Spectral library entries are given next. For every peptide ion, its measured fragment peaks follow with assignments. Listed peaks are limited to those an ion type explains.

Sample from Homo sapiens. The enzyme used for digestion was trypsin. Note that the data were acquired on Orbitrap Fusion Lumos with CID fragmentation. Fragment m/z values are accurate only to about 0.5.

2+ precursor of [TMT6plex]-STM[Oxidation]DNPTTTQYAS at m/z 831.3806
<peaks>
468.23: 8% y4
569.24: 28% y5
670.38: 17% y6
777.38: 8% b5-NH3
794.42: 86% b5
822.59: 43% parent-H2O++
868.46: 58% y8
992.51: 35% b7
1093.59: 100% b8
1194.76: 42% b9
1322.68: 34% b10
</peaks>
Assignment confidence: 99%